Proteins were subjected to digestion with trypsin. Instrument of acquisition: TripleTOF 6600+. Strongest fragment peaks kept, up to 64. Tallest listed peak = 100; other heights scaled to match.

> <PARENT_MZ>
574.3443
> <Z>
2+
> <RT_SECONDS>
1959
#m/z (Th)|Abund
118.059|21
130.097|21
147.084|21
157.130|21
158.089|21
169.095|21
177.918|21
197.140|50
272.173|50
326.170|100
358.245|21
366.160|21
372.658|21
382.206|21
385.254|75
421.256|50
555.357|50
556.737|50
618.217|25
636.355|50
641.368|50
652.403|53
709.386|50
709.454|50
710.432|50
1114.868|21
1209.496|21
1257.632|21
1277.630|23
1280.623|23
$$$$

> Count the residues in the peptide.
11 residues in total.

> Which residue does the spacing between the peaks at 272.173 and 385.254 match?
gap=113.081; residue=leucine or isoleucine (L/I); residue mass=113.084

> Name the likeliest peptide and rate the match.
(pyro)-QITLGPGILPR (confidence 99%)

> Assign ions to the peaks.
158.089 [y(1)-NH3], 272.173 [y(2)], 326.170 [b(3)], 385.254 [y(3)], 555.357 [y(5)], 652.403 [y(6)]